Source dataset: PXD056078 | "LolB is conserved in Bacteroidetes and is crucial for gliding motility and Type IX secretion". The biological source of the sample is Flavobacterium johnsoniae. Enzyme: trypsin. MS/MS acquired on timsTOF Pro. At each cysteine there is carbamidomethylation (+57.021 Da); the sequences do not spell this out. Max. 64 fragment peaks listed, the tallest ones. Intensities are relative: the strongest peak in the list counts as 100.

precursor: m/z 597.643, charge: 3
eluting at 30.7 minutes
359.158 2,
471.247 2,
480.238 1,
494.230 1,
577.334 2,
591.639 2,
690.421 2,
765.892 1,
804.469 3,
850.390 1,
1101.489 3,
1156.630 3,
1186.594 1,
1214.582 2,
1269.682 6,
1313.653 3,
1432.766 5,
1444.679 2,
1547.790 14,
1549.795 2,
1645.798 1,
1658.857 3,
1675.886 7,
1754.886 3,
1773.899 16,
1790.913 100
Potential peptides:
* DKDYINTHNLVMVTK (firm, 99%)
Modifications: none
Formula: C78H127N21O25S
Calculated mass: 1789.9033 Da
Explained intensity: 87%
Cleavages seen: 11 of 14
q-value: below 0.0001
Protein match: DNA gyrase subunit A (gyrA, A5FGR8)
Position in protein: 605-619
Protein's organism: Flavobacterium johnsoniae
Order not fixed by the main ion series: N6-T7, V13-K15
Identified fragments:
359.158 2 "b3",
471.247 2 "unknown",
480.238 1 "unknown",
494.230 1 "b8++",
577.334 2 "y5",
591.639 2 "parent-H2O+++",
690.421 2 "y6",
765.892 1 "y13-NH3++",
804.469 3 "y7",
850.390 1 "b7",
1101.489 3 "b9",
1156.630 3 "y10",
1186.594 1 "a10",
1214.582 2 "b10",
1269.682 6 "y11",
1313.653 3 "b11",
1432.766 5 "y12",
1444.679 2 "b12",
1547.790 14 "y13",
1549.795 2 "unknown",
1645.798 1 "unknown",
1658.857 3 "y14-NH3",
1675.886 7 "y14",
1754.886 3 "unknown",
1773.899 16 "unknown",
1790.913 100 "parent"